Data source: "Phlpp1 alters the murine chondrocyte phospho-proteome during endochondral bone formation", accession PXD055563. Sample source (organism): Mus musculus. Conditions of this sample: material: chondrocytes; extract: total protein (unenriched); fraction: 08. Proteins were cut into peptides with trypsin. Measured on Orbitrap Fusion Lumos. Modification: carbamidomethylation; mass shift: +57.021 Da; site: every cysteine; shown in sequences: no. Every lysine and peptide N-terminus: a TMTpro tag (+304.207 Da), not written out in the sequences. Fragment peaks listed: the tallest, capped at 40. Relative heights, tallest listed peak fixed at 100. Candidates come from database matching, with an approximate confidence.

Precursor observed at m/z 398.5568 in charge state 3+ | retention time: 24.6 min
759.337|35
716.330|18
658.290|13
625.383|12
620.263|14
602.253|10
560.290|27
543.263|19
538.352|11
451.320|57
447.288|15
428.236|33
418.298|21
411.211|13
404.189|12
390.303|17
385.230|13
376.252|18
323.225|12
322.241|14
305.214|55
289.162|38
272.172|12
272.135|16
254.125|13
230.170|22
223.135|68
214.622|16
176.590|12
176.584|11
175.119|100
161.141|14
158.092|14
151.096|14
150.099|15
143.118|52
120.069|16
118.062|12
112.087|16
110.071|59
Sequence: ITDDNRR - near certain, 99%
Elemental formula: C42[13C]7H85N15[15N]2O17
Share of listed intensity explained: 47%
Bonds covered: 4 of 6
Species: Mus musculus
Precursor neutral mass: 1192.649 Da
Order not shown by the fragments: T2-D3, N5-R6
Fragment matches: 112.09 (immonium R-NH3); 158.09 (y1-NH3); 175.12 (y1); 214.62 (y3-NH3++); 223.14 (y3++); 272.14 (y4-NH3++); 305.21 (tag ion); 390.30 (a1); 418.30 (b1); 428.24 (y3-NH3); 543.26 (y4-NH3); 560.29 (y4); 658.29 (y5-NH3); 759.34 (y6-NH3)